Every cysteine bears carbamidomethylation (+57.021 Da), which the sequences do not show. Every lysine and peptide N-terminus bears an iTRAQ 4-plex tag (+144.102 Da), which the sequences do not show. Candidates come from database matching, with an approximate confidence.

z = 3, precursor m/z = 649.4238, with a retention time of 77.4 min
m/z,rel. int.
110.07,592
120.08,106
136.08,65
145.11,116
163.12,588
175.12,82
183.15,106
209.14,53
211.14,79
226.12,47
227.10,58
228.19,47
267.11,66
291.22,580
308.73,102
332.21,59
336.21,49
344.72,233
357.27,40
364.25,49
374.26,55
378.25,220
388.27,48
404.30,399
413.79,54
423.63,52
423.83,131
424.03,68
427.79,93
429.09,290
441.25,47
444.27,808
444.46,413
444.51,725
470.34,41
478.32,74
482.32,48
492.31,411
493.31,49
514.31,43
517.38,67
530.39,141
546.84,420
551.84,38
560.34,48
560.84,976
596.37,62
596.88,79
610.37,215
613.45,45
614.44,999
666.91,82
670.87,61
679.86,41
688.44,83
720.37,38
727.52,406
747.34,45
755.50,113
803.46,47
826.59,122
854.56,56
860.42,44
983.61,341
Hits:
* KLPQVEHVLPLLK (high)
Modified residues: only the fixed ones
Elemental formula: C84[13C]9H160N21[15N]3O20
Matched intensity: 58%
Bonds covered: 10 of 12
Protein match: Exosome RNA helicase MTR4 (MTREX, P42285)
Protein positions: 437-449
Protein's organism: Homo sapiens
Observed mass: 1945.250 Da
Annotated peaks:
mz,ion
291.22,y(1)
404.30,y(2)
517.38,y(3)
614.44,y(4)
727.52,y(5)
826.59,y(6)
413.79,y(6)^2
482.32,y(7)^2
546.84,y(8)^2
596.37,y(9)^2
530.39,b(2)
755.50,b(4)
378.25,b(4)^2
854.56,b(5)
427.79,b(5)^2
983.61,b(6)
492.31,b(6)^2
560.84,b(7)^2
610.37,b(8)^2
666.91,b(9)^2
551.84,b(7)-18^2
183.15,internal-LP-28
211.14,internal-LP
226.12,internal-PQ
267.11,internal-EH
110.07,Imm-H
145.11,intact tag

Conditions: Sample organism: Homo sapiens. Conditions of this sample: strain: HCT116; material: cells; health: colorectal cancer; itraq mix: metastatic clone (116, 117) vs non-metastatic parent clone (114, 115). The proteins were cleaved with trypsin. Acquisition instrument: LTQ Orbitrap Velos.